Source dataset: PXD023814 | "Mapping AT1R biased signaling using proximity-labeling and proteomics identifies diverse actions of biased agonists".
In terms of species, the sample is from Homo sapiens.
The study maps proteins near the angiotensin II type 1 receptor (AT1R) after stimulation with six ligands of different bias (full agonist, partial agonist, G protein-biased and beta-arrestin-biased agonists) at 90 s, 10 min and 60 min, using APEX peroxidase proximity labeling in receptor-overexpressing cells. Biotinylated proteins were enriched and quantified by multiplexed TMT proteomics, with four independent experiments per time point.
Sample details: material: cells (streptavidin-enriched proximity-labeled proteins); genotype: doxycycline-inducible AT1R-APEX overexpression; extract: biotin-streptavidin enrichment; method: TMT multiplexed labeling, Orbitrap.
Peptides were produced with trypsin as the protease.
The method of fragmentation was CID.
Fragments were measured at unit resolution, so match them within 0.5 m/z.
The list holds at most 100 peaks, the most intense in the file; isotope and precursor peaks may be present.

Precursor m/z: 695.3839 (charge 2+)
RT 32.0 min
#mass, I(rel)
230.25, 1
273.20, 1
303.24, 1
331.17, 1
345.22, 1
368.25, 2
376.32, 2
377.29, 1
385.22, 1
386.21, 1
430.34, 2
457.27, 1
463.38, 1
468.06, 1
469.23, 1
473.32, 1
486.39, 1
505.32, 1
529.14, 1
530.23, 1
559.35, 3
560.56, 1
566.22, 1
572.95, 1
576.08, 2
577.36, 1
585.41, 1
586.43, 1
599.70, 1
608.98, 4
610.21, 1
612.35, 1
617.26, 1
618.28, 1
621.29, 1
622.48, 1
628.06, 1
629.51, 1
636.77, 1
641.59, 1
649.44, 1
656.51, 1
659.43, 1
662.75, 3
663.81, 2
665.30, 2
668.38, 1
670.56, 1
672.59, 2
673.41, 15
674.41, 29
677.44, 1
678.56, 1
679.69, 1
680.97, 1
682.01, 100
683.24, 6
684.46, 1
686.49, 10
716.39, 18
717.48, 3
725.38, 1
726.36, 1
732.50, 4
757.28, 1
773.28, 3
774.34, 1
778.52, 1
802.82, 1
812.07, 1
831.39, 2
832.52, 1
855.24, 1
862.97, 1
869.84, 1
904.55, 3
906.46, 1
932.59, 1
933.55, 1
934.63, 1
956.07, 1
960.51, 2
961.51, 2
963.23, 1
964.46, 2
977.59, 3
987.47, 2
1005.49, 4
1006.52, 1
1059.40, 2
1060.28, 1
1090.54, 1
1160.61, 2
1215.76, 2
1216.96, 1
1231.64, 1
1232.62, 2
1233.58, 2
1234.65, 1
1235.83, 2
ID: [TMT6plex]-TVEDVMTPLR
How sure: 99%
Molecular formula: C57[13C]4H105N14[15N]O19S; Monoisotopic mass: 1388.7536 Da; Precursor mass error: -0.3 ppm; Matched intensity: 30%; Bond coverage: 7 of 9; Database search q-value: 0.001
Assignments: y(3)-NH3 368.25; b(3) 559.35; b(4) 674.41; precursor-H2O++ 686.49; y(6) 716.39; y(6) isotope 717.48; b(5) 773.28; b(5) isotope 774.34; y(7) 831.39; y(7) isotope 832.52; b(6) 904.55; y(8) 960.51; y(8) isotope 961.51; a(7) 977.59; b(7)-H2O 987.47; b(7) 1005.49; b(7) isotope 1006.52; y(9) 1059.40; y(9) isotope 1060.28